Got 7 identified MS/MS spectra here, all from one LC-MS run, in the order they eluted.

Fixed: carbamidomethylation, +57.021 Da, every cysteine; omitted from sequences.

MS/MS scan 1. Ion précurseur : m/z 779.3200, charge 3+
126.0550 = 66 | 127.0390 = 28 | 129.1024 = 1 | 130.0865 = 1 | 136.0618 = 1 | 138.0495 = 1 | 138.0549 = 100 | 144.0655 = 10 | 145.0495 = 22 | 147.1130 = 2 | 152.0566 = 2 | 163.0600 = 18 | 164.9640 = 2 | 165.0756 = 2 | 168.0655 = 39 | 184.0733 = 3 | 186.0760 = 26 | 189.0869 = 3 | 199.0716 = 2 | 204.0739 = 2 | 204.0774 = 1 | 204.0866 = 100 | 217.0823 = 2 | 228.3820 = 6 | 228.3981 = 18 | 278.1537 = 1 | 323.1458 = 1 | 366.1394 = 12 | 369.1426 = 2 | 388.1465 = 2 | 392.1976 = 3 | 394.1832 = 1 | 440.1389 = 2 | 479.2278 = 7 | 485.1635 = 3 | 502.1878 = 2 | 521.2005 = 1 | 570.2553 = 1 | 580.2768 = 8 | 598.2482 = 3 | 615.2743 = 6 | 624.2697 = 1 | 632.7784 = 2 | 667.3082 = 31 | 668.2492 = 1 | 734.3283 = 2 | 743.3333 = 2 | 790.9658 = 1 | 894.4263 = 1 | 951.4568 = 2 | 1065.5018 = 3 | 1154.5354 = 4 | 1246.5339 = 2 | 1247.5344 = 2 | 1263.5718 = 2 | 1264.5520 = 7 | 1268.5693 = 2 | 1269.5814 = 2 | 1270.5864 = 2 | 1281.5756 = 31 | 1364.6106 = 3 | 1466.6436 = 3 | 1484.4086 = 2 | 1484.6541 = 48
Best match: DTNGN(HexNAc2Hex4)ISTSNMK [probable, 90%]
Order not fixed by the main ion series: D1-T2
Peak assignments:
- y1-H2O, 129.1024
- y1-NH3, 130.0865
- oxonium HexNAc fragment, 138.0549
- oxonium HexNAc fragment, 144.0655
- y1, 147.1130
- oxonium HexNAc-2H2O, 168.0655
- oxonium HexNAc-H2O, 186.0760
- a2, 189.0869
- b2-H2O, 199.0716
- oxonium HexNAc, 204.0866
- b2, 217.0823
- y2, 278.1537
- oxonium HexHexNAc, 366.1394
- b4, 388.1465
- y3, 392.1976
- y4, 479.2278
- b5-NH3, 485.1635
- b5, 502.1878
- y5, 580.2768
- b6-NH3, 598.2482
- b6, 615.2743
- y6, 667.3082
- y9, 951.4568
- y10, 1065.5018
- Y0, 1281.5756
- Y1, 1484.6541

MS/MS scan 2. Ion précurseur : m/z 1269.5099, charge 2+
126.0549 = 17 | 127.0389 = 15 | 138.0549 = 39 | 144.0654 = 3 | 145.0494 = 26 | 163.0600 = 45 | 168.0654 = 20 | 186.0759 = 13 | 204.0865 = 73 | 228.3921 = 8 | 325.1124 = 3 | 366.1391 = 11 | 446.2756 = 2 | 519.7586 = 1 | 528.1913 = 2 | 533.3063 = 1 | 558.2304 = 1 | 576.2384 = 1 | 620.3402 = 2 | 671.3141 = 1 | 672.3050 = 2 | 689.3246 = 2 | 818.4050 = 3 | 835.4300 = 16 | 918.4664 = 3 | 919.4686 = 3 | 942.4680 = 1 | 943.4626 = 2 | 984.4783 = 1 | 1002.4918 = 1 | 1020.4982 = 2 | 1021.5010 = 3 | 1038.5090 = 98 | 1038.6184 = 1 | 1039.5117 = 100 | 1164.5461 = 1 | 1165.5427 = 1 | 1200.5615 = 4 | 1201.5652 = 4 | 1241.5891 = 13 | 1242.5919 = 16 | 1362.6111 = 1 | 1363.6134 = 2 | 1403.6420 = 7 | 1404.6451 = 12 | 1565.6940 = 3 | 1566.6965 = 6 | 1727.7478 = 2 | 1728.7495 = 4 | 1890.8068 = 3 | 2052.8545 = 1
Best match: TN(HexNAc2Hex8)SSWLK [probable, 90%]
Order not fixed by the main ion series: T1-N2
Peak assignments:
- oxonium HexNAc fragment, 138.0549
- oxonium HexNAc fragment, 144.0654
- oxonium HexNAc-2H2O, 168.0654
- oxonium HexNAc-H2O, 186.0759
- oxonium HexNAc, 204.0865
- oxonium HexHexNAc, 366.1391
- y3, 446.2756
- Y1(2+), 519.7586
- oxonium Hex2HexNAc, 528.1913
- y4, 533.3063
- b5-H2O, 558.2304
- b5, 576.2384
- y5, 620.3402
- b6-H2O, 671.3141
- b6, 689.3246
- Y0, 835.4300
- Y1, 1038.5090
- Y1 13C, 1039.5117
- Y2, 1241.5891
- Y2 13C, 1242.5919
- Y3, 1403.6420
- Y3 13C, 1404.6451
- Y4, 1565.6940
- Y4 13C, 1566.6965
- Y5, 1727.7478

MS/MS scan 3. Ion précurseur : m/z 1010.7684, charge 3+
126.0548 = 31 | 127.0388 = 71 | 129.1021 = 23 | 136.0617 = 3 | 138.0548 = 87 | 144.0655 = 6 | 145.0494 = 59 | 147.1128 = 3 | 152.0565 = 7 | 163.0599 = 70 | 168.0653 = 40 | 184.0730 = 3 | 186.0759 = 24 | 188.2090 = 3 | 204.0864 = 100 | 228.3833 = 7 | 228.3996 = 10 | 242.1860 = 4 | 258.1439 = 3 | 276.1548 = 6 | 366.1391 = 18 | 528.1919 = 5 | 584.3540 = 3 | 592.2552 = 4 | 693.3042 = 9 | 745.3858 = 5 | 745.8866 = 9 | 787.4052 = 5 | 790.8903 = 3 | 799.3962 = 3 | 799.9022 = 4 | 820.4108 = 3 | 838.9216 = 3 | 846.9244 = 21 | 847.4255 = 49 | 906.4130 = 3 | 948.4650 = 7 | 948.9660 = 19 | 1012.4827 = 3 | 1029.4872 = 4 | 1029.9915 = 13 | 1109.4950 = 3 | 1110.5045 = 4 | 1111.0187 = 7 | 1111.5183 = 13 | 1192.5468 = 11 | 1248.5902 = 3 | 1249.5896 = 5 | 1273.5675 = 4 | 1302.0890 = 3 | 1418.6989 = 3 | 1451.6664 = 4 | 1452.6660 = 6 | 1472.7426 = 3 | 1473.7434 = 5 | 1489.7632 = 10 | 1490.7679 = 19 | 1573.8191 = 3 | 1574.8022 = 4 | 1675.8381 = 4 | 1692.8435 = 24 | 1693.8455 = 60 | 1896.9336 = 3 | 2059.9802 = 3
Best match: IKGWVN(HexNAc2Hex7)VTSNDEK [probable, 90%]
Order not fixed by the main ion series: I1-K2, G3-V5, N6-V7, S9-D11
Peak assignments:
- y1-H2O, 129.1021
- oxonium HexNAc fragment, 138.0548
- oxonium HexNAc fragment, 144.0655
- y1, 147.1128
- oxonium HexNAc-2H2O, 168.0653
- oxonium HexNAc-H2O, 186.0759
- oxonium HexNAc, 204.0864
- b2, 242.1860
- y2-H2O, 258.1439
- y2, 276.1548
- oxonium HexHexNAc, 366.1391
- oxonium Hex2HexNAc, 528.1919
- b5, 584.3540
- y5, 592.2552
- y6, 693.3042
- Y0(2+), 745.3858
- Y1(2+), 846.9244
- y8, 906.4130
- Y2(2+), 948.4650
- Y3(2+), 1029.4872
- y11, 1248.5902
- Y0, 1489.7632
- Y1, 1692.8435

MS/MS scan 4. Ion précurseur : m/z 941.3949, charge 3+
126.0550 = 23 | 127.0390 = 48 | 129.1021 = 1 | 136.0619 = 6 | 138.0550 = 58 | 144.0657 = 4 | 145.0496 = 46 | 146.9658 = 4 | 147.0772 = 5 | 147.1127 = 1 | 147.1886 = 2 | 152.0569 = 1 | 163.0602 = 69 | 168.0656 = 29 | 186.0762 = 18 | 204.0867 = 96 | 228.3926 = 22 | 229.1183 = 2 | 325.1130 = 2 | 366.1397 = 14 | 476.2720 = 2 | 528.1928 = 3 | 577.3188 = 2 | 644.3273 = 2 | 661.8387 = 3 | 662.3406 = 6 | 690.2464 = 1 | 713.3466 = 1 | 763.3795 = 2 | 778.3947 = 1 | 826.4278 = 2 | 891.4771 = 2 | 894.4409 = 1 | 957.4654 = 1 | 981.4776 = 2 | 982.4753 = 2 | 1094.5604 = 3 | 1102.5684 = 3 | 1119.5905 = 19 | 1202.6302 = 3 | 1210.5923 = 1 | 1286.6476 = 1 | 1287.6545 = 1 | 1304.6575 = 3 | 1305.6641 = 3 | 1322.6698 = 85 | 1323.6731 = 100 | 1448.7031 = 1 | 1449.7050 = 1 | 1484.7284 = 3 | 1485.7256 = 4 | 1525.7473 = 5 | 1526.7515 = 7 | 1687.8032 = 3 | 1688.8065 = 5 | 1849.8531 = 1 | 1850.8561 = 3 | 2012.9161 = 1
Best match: LDISN(HexNAc2Hex8)TSIEK [probable, 90%]
Order not fixed by the main ion series: L1-D2, S4-N5, S7-E9
Peak assignments:
- y1-H2O, 129.1021
- oxonium HexNAc fragment, 138.0550
- oxonium HexNAc fragment, 144.0657
- y1, 147.1127
- oxonium HexNAc-2H2O, 168.0656
- oxonium HexNAc-H2O, 186.0762
- oxonium HexNAc, 204.0867
- b2, 229.1183
- oxonium HexHexNAc, 366.1397
- y4, 476.2720
- oxonium Hex2HexNAc, 528.1928
- y5, 577.3188
- b6, 644.3273
- Y1(2+), 661.8387
- b7-H2O, 713.3466
- Y2(2+), 763.3795
- y7, 778.3947
- b8-H2O, 826.4278
- y8, 891.4771
- Y0, 1119.5905
- Y1, 1322.6698
- Y1 13C, 1323.6731
- Y2, 1525.7473
- Y2 13C, 1526.7515
- Y3, 1687.8032
- Y3 13C, 1688.8065
- Y4, 1849.8531

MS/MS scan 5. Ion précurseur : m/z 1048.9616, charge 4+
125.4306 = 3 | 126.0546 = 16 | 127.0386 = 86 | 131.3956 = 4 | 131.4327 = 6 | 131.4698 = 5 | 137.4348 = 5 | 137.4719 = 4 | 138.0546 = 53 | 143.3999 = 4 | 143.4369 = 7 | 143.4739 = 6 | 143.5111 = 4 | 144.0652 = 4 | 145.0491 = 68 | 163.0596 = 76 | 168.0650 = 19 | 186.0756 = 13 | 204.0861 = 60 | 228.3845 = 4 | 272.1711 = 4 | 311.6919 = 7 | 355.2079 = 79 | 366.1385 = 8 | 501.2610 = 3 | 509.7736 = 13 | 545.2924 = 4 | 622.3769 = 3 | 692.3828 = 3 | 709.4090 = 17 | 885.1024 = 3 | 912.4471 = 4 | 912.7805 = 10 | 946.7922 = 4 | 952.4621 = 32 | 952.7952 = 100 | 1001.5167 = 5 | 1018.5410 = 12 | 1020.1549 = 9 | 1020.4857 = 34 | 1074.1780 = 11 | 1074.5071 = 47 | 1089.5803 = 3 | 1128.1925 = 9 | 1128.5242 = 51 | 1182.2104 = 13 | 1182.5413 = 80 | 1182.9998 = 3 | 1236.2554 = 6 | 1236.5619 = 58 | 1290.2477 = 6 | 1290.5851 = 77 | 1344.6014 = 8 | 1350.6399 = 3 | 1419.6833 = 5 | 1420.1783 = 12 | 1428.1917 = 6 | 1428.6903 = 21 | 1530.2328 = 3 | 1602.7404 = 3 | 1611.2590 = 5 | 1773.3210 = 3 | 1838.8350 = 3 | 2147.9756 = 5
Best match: RGEEN(HexNAc2Hex7)VTFCQTQLAPPDSPPRPR [probable, 90%]
Order not fixed by the main ion series: R1-L13, P15-D17, P19-R21, P22-R23
Peak assignments:
- oxonium HexNAc fragment, 138.0546
- oxonium HexNAc fragment, 144.0652
- oxonium HexNAc-2H2O, 168.0650
- oxonium HexNAc-H2O, 186.0756
- oxonium HexNAc, 204.0861
- y2, 272.1711
- y5(2+), 311.6919
- y6(2+), 355.2079
- oxonium HexHexNAc, 366.1385
- y9-NH3(2+), 501.2610
- y9(2+), 509.7736
- y10(2+), 545.2924
- y5, 622.3769
- y6-NH3, 692.3828
- y6, 709.4090
- Y1(3+), 952.4621
- Y1(3+) 13C, 952.7952
- y9-NH3, 1001.5167
- y9, 1018.5410
- Y2(3+), 1020.1549
- Y3(3+), 1074.1780
- y10, 1089.5803
- Y4(3+), 1128.1925
- Y5(3+), 1182.2104
- Y1(2+), 1428.1917
- Y1(2+) 13C, 1428.6903

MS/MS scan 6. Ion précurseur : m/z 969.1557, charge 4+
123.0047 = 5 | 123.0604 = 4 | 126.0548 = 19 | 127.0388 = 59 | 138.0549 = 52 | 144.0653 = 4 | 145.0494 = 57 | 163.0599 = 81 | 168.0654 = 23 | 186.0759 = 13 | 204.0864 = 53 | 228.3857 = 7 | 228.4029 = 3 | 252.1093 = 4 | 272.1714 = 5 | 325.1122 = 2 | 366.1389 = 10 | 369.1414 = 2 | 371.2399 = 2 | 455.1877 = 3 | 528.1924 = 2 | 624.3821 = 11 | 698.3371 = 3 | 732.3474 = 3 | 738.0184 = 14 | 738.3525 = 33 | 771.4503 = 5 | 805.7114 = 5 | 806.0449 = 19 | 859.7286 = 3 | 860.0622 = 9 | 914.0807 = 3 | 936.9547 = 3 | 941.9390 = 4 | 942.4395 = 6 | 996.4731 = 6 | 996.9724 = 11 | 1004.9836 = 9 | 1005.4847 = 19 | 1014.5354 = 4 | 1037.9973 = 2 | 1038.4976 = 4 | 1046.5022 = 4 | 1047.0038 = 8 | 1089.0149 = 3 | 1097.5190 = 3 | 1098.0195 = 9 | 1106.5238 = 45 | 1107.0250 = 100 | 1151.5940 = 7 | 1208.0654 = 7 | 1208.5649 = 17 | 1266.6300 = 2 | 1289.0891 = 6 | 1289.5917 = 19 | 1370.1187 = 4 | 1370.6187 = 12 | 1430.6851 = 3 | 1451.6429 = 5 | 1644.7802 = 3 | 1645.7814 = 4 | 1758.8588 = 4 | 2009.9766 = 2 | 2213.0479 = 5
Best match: HN(HexNAc2Hex9)LSQYDHNEFPGVVPR [probable, 90%]
Order not fixed by the main ion series: H1-N2, S4-Y6, N9-E10, P12-V14, P16-R17
Peak assignments:
- oxonium HexNAc fragment, 138.0549
- oxonium HexNAc fragment, 144.0653
- oxonium HexNAc-2H2O, 168.0654
- oxonium HexNAc-H2O, 186.0759
- oxonium HexNAc, 204.0864
- b2, 252.1093
- y2, 272.1714
- oxonium HexHexNAc, 366.1389
- y3, 371.2399
- oxonium Hex2HexNAc, 528.1924
- y6, 624.3821
- Y1(3+), 738.0184
- Y1(3+) 13C, 738.3525
- y7, 771.4503
- Y2(3+), 805.7114
- Y3(3+), 859.7286
- Y0(2+), 1004.9836
- Y0(2+) 13C, 1005.4847
- y9, 1014.5354
- Y1(2+), 1106.5238
- Y1(2+) 13C, 1107.0250
- y10, 1151.5940
- Y2(2+), 1208.0654
- Y2(2+) 13C, 1208.5649
- y11, 1266.6300
- Y3(2+), 1289.0891
- Y3(2+) 13C, 1289.5917
- Y4(2+), 1370.1187
- y14, 1644.7802
- y14 13C, 1645.7814

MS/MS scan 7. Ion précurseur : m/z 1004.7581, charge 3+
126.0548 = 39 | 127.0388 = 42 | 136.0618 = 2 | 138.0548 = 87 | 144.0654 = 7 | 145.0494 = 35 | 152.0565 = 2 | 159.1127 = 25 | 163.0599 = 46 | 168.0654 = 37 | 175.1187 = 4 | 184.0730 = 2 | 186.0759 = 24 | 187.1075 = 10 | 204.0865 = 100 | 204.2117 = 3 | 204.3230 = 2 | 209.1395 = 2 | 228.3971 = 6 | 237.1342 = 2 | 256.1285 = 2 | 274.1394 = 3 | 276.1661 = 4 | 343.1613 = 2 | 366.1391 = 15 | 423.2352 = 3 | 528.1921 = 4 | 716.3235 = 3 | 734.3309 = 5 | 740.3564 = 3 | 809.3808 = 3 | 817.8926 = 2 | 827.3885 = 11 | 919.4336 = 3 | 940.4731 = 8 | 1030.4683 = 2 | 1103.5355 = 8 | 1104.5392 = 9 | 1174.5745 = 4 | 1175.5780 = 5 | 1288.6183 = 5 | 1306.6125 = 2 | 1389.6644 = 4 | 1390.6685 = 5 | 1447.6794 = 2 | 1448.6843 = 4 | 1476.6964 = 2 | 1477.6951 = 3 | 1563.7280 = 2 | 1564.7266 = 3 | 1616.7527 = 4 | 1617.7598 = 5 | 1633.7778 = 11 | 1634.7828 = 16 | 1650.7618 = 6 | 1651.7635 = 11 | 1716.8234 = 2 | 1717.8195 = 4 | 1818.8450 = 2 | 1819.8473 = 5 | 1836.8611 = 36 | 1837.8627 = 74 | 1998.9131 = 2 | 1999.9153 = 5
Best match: SVSSSTNAYISN(HexNAc2Hex6)FTR [probable, 90%]
Order not fixed by the main ion series: S1-V2, S4-A8, Y9-N12
Peak assignments:
- oxonium HexNAc fragment, 138.0548
- oxonium HexNAc fragment, 144.0654
- a2, 159.1127
- oxonium HexNAc-2H2O, 168.0654
- y1, 175.1187
- oxonium HexNAc-H2O, 186.0759
- b2, 187.1075
- oxonium HexNAc, 204.0865
- b3-H2O, 256.1285
- b3, 274.1394
- y2, 276.1661
- b4-H2O, 343.1613
- oxonium HexHexNAc, 366.1391
- y3, 423.2352
- oxonium Hex2HexNAc, 528.1921
- b8-H2O, 716.3235
- b8, 734.3309
- y13, 1447.6794
- y13 13C, 1448.6843
- Y0, 1633.7778
- Y0 13C, 1634.7828
- Y1, 1836.8611
- Y1 13C, 1837.8627

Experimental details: Species listed for the study: Spodoptera frugiperda and Trichoplusia ni. Qualitative glycoproteomic survey of the native N-glycoproteome of insect cell lines used for recombinant protein production, looking for non-human glycan features such as phosphorylcholine and glucuronic acid. Whole-cell tryptic digests were enriched for glycopeptides by ion-pairing HILIC, and individual fractions were analysed by LC-MS/MS. These runs are fractions of a single pooled Sf9 sample. Recorded for this sample: strain: Sf9; material: whole cell lysate; medium: IPL-41 medium without additives; time: 4 days; extract: tryptic glycopeptides, IP-HILIC enriched; fraction: IP-HILIC fraction 37. For digestion, trypsin was used. Instrument = Orbitrap Exploris 480.